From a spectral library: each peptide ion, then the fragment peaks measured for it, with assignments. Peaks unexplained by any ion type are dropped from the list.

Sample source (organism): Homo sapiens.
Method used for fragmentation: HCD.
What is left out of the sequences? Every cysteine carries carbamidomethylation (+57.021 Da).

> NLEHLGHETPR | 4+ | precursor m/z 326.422
110.073	66	H immonium
136.591	8	y2^2+
175.121	31	y1
200.141	17	a2
255.147	12	y2-NH3
272.174	79	y2
308.175	9	internal HLG
316.169	70	y8^3+
320.167	55	y5^2+
339.671	16	y6-H2O^2+
348.678	95	y6^2+
359.184	76	y9^3+
362.185	22	internal LEH-H2O
373.222	58	y3
380.194	10	internal LEH
396.214	18	y7-H2O^2+
396.878	7	y10^3+
405.220	85	y7^2+
473.751	30	y8^2+
484.256	23	y4-H2O
502.267	100	y4
529.270	12	y9-H2O^2+
556.266	15	b10-NH3^2+
639.325	9	y5
696.350	36	y6
809.435	13	y7
Confidence: 99%

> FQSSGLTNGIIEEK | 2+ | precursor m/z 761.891
101.072	13	Q immonium
102.056	7	E immonium
120.081	100	F immonium
129.103	15	y1-H2O
130.086	6	y1-NH3
147.113	7	y1
258.145	6	y2-H2O
259.109	13	b2-NH3
276.133	29	b2
363.166	5	b3
387.189	8	y3-H2O
405.200	7	y3
518.283	13	y4
688.390	9	y6
721.360	5	b7
802.428	9	y7
903.479	17	y8
1016.548	5	y9
1073.590	13	y10
1160.615	12	y11
1230.622	5	b12-NH3
1247.649	42	b12
Confidence: 99%

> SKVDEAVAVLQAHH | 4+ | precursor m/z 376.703
101.071	5	Q immonium
102.055	13	E immonium
110.072	63	H immonium
143.118	100	internal AV-CO
156.077	57	y1
171.113	54	internal AV
181.108	8	internal AH-CO
185.165	13	internal VL-CO
198.123	5	b2-H2O
209.103	14	internal AH
213.160	5	internal VL
215.102	12	internal VD
216.134	18	b2
242.150	14	internal LQ
245.076	6	internal DE
270.180	5	internal VAV
275.125	34	y2-H2O
293.135	18	y2
297.191	9	b3-H2O
303.161	15	y5^2+
313.186	5	internal LQA
315.201	8	b3
316.113	5	internal DEA
337.162	15	internal QAH
341.218	7	internal VLQ
344.144	6	internal VDE
352.694	7	y6^2+
364.172	24	y3
388.213	7	y7^2+
415.182	6	internal VDEA
430.227	14	b4
450.245	13	b9^2+
474.219	10	y4-H2O
475.204	22	y4-NH3
492.230	22	y4
541.262	4	b5-H2O
559.270	20	b5
605.315	68	y5
612.298	9	b6-H2O
630.309	30	b6
704.383	12	y6
729.373	5	b7
775.421	12	y7
Confidence: 99%

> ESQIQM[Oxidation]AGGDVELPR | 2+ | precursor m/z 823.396
129.066	4	internal AG
175.120	15	y1
199.072	2	b2-H2O
216.098	2	internal SQ
242.152	3	internal QI
272.172	100	y2
327.131	40	b3-H2O
328.115	8	b3-NH3
345.141	21	b3
385.257	44	y3
430.228	3	a4
440.215	15	b4-H2O
458.226	12	b4
514.299	30	y4
568.278	8	b5-H2O
585.784	3	y11-H2O^2+
613.370	25	y5
715.308	23	b6-H2O
728.393	7	y6
733.320	3	b6
785.417	19	y7
787.338	4	b7-NH3
804.351	8	b7
842.438	64	y8
913.477	48	y9
996.513	7	y10-CH4SO
1060.516	31	y10
1124.569	4	y11-CH4SO
1170.558	3	y11-H2O
1171.553	13	y11-NH3
1188.567	27	y11
1301.649	7	y12
1374.624	3	b13
Confidence: 99%